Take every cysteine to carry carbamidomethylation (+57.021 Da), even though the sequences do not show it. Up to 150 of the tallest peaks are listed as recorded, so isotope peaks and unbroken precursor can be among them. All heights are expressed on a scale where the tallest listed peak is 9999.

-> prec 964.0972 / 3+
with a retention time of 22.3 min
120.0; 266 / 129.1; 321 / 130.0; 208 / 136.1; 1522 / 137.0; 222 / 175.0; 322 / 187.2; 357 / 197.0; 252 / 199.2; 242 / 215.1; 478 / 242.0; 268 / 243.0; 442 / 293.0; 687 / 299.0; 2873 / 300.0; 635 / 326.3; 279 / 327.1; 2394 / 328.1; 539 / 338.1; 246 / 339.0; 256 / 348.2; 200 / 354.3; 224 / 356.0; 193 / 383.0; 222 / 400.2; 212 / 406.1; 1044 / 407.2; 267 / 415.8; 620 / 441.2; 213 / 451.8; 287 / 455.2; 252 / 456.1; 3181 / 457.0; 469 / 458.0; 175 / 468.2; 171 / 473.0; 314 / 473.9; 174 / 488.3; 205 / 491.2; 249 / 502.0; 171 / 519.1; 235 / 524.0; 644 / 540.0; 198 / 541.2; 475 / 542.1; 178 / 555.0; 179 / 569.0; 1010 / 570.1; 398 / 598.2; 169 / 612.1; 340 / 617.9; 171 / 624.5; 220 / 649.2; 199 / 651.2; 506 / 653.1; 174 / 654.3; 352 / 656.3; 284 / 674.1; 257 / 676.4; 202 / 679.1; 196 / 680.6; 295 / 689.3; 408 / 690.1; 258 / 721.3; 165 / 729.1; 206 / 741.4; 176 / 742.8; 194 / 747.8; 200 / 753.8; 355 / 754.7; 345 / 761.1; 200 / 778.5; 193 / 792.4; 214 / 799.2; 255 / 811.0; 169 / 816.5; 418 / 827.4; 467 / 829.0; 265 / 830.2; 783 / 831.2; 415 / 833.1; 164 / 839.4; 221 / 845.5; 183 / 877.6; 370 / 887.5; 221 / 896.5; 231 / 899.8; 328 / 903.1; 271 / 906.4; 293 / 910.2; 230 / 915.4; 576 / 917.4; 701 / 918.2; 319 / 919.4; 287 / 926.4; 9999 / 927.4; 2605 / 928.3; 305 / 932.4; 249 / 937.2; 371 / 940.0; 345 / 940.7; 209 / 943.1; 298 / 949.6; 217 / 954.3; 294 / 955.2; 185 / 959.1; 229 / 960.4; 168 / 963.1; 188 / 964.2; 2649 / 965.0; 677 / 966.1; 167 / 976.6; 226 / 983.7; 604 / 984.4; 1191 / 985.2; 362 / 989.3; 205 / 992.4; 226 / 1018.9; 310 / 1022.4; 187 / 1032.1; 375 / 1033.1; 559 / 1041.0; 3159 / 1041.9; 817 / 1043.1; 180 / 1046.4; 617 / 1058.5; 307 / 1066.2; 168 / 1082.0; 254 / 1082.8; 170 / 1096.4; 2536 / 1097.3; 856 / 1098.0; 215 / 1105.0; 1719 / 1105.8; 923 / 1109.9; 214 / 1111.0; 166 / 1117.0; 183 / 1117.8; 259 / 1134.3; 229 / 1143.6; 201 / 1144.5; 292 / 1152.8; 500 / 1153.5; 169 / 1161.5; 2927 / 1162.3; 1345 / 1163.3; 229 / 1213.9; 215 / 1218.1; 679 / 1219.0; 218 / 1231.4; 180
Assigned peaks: y1 at 175.0, y4 at 488.3, y7 at 830.2, y9 at 1046.4, y16^2 at 926.4, y18^2 at 1041.0, y19^2 at 1105.0, b2 at 327.1, b3 at 456.1, b4 at 569.0, a2 at 299.0, y19-NH3^2 or y19-H2O^2 at 1096.4, y10 or y20^2 at 1161.5, imm(F) at 120.0, imm(Y) at 136.1, b3 isotope at 457.0, b4 isotope at 570.1, y7 isotope at 831.2
ID: YYEILQNDPTFEESDTDGRENAQR
Estimated confidence: 0.99
Formula: C122H180N34O48; Precursor error: +0.3 ppm; Share of listed intensity explained: 43%; Bond coverage: 10 of 23

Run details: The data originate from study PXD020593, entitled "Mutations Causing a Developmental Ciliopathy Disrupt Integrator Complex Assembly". Species listed for the study: Drosophila melanogaster and Homo sapiens. The sample: strain: S2. The protein sample was treated with trypsin for digestion. Measured on Orbitrap Fusion. Expect fragment mass errors of up to 0.5 m/z.